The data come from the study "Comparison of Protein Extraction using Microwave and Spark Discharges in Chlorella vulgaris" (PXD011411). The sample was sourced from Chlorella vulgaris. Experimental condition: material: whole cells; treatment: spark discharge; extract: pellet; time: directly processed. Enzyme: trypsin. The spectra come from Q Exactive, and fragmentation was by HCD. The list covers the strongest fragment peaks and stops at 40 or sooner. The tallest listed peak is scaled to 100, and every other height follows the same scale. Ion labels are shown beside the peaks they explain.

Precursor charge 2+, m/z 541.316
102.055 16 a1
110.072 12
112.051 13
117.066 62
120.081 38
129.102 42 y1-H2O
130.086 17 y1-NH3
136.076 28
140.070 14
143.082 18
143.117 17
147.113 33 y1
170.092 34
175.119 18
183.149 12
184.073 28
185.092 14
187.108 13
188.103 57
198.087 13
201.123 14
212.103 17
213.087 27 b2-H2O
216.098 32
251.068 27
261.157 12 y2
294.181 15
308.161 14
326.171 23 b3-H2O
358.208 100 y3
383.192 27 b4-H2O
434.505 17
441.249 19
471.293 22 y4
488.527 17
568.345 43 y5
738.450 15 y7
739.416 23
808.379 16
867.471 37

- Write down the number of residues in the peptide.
  A total of 10 residues.

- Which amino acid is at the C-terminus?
  K (lysine).

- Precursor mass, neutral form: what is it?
  Computed: 1080.617 Da. Method: (m/z − 1.00728) × 2.

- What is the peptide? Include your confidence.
  * ETLGLPLPNK, probability 0.99

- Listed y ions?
  y1, y2, y3, y4, y5 and y7.